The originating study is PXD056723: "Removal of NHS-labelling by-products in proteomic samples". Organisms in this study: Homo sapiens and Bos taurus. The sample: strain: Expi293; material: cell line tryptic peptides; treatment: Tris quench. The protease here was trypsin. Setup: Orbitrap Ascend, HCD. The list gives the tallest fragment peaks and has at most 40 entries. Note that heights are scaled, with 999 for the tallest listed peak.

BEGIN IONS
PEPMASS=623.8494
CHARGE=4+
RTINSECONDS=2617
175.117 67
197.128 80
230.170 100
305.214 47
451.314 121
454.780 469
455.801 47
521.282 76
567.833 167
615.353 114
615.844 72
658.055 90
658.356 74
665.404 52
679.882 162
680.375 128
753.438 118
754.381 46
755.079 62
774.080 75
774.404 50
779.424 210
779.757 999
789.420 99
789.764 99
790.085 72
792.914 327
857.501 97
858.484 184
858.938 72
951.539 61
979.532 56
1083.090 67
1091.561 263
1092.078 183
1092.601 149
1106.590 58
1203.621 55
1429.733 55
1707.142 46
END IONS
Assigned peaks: y1 (175.117), y5^2 (454.780), y7^2 (567.833), y11^3 (658.055), b2 (521.282), b5^2 (615.353), b6^2 (679.882), b8^2 (792.914), intact tag (305.214)
Sequence: (+304.21)-TDFK(+304.21)EEPEPGFK(+304.21)R (0.90)
Chemical formula: C95[13C]21H181N21[15N]6O32; Share of listed intensity explained: 28%; Bond coverage: 5 of 12; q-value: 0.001; Species: Homo sapiens; Observed mass: 2491.368 Da; Order not fixed by the main ion series: T1-D2, F3-E5, P7-E8, P9-K12